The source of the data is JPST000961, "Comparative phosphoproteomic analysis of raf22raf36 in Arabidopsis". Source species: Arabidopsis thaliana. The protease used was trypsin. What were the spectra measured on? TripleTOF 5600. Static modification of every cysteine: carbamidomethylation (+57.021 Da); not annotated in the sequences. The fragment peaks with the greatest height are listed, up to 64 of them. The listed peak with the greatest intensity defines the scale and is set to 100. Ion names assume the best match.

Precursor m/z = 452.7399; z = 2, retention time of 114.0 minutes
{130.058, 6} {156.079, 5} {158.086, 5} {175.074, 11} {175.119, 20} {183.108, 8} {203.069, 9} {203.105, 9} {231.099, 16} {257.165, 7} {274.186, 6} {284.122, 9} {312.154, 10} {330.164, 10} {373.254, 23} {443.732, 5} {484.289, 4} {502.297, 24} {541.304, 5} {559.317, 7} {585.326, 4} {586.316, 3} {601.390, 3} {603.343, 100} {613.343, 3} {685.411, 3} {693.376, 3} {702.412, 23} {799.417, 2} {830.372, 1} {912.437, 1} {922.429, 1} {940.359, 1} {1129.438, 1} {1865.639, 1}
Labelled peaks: 175.12 y1 | 274.19 y2 | 373.25 y3 | 502.30 y4 | 603.34 y5 | 702.41 y6 | 203.07 b2 | 484.29 y4-H2O | 586.32 y5-NH3 | 284.12 b3-H2O | 443.73 precursor-H2O++ | 231.10 int(TE) | 312.15 int(VTE-H2O) | 330.16 int(VTE)
ID: DSVTEVVR, probability 99%
Modifications: none
Molecular formula: C37H65N11O15
Calculated mass: 903.4662 Da
Bond coverage: 6 of 7
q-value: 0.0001
Neutral mass: 903.465 Da
Stretches of unproven order: D1-S2